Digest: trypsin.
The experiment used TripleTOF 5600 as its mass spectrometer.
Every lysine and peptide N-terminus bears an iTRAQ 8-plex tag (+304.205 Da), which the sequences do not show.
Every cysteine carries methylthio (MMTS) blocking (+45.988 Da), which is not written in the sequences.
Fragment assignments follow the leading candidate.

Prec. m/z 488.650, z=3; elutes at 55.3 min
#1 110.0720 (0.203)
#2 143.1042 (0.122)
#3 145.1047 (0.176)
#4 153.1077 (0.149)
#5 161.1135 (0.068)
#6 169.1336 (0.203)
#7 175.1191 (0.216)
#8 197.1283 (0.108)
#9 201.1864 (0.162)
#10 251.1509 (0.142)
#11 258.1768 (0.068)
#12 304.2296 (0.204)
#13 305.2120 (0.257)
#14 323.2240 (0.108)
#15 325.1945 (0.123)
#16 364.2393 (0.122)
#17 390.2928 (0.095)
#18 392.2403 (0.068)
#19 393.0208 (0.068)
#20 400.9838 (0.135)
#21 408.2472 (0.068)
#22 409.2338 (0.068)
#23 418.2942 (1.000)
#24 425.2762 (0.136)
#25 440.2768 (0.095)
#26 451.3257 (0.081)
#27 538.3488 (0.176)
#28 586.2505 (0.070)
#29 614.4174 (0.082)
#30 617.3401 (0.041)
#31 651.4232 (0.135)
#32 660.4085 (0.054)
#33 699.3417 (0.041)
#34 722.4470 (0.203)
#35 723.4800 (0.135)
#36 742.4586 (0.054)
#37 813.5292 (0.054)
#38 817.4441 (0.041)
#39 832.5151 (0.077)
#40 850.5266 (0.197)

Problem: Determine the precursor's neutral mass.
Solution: 1462.928 Da. Working: subtract the proton mass 1.00728 from the m/z, then multiply by 3.

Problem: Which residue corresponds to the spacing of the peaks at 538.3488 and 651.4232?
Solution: gap=113.0744; residue=leucine or isoleucine (L/I); residue mass=113.0841

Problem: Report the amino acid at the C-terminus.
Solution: Arginine, R.

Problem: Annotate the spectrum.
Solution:
175.1191 → y1+
538.3488 → y4+
651.4232 → y5+
850.5266 → y7+
418.2942 → b1+
614.4174 → b3+
813.5292 → b5+
110.0720 → immonium H
305.2120 → tag ion

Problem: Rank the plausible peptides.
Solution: IPVQALLHLR 99%

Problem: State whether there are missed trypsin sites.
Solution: No missed sites.

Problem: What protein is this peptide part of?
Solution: Guanine nucleotide-binding protein-like 1 (GNL1, P36915), residues 451 to 460.

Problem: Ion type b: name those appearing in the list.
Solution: b1, b3 and b5.

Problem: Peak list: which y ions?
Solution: y1, y4, y5 and y7.